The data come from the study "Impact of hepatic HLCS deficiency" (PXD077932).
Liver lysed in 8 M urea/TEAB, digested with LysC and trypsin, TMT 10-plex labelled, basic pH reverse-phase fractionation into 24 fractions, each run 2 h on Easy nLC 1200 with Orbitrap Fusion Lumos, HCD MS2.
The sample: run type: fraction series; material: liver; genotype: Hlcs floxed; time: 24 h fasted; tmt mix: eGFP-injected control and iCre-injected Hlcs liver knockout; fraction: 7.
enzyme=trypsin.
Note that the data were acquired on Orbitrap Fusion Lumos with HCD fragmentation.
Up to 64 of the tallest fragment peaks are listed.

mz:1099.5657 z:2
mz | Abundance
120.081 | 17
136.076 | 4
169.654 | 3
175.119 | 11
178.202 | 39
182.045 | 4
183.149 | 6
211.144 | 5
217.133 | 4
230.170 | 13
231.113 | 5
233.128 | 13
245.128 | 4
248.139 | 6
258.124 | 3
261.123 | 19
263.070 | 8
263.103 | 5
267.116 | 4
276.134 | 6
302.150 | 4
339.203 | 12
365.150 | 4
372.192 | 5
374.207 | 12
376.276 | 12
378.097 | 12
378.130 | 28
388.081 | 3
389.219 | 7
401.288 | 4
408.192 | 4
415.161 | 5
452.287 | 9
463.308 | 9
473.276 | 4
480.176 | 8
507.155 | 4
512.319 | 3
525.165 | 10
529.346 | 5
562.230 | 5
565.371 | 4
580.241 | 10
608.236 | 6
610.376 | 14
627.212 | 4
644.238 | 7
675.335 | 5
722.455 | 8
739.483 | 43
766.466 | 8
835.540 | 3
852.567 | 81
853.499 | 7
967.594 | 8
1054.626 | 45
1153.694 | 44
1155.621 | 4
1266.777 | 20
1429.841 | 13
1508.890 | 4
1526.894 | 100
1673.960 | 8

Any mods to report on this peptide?
Yes, the peptide has oxidation on M4.

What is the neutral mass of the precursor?
Using (m/z − 1.00728) × 2, the mass is 2197.117 Da.

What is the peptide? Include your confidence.
FDDM(ox)FPYLVSDIPIQLLR
Confidence: 99%

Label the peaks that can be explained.
120.081 [immonium F], 136.076 [immonium Y], 175.119 [y1], 183.149 [IP-CO internal], 211.144 [IP internal], 217.133 [FP-CO internal], 233.128 [PY-CO internal], 245.128 [FP internal], 261.123 [PY internal], 263.070 [DM(ox) internal], 263.103 [b2], 339.203 [PIQ internal], 374.207 [PYL internal], 378.097 [DDM(ox) internal], 378.130 [b3], 401.288 [y3], 408.192 [FPY internal], 452.287 [IPIQ internal], 473.276 [PYLV internal], 507.155 [b4-H2O], 512.319 [y4-NH3], 525.165 [b4], 529.346 [y4], 565.371 [PIQLL internal], 608.236 [b5-CH4SO], 675.335 [PYLVSD internal], 722.455 [y6-NH3], 739.483 [y6], 835.540 [y7-NH3], 852.567 [y7], 967.594 [y8], 1054.626 [y9], 1153.694 [y10], 1266.777 [y11], 1429.841 [y12], 1508.890 [y13-H2O], 1526.894 [y13], 1673.960 [y14]